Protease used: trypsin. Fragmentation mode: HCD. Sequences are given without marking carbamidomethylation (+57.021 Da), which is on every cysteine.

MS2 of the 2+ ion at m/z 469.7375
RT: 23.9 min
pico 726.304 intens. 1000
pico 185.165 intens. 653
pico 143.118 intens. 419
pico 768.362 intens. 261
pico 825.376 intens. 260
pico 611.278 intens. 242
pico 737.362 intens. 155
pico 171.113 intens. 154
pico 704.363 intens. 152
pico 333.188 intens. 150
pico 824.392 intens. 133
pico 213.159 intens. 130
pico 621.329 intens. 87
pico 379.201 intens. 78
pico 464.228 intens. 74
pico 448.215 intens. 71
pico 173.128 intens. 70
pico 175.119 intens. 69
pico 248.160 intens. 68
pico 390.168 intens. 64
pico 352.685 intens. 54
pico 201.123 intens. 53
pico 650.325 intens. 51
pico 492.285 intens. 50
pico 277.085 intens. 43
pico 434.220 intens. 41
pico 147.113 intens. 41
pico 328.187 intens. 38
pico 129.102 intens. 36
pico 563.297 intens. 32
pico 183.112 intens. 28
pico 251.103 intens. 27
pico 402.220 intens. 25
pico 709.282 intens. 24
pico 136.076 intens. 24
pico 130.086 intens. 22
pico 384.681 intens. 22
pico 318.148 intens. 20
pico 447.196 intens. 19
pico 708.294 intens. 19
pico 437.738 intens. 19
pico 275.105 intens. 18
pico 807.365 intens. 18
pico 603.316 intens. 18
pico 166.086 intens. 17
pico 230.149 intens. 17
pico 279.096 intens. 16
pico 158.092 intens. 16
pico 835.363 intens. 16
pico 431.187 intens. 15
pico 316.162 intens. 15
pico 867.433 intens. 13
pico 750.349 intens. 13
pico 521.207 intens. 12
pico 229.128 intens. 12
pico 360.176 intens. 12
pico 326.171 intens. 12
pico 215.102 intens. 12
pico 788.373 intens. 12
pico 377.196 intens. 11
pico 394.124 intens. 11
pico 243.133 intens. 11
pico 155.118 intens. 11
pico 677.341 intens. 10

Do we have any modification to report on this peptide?
Yes. To be listed: oxidation on M3.

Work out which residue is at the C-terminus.
Lysine [K].

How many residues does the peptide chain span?
Peptide length = 8 residues.

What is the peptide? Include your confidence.
AVM(+15.99)EIMTK
How sure: 99%

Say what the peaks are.
129.102 = y1-H2O+; 130.086 = y1-NH3+; 143.118 = a2+; 147.113 = y1+; 171.113 = b2+; 230.149 = y2-H2O+; 248.160 = y2+; 318.148 = b3+; 352.685 = y6-CH4SO++; 379.201 = y3+; 384.681 = y6++; 390.168 = internal M(+15.99)EI; 402.220 = y7-CH4SO++; 434.220 = y7++; 437.738 = parent-CH4SO++; 492.285 = y4+; 521.207 = internal M(+15.99)EIM; 603.316 = y5-H2O+; 621.329 = y5+; 704.363 = y6-CH4SO+; 750.349 = y6-H2O+; 768.362 = y6+; 867.433 = y7+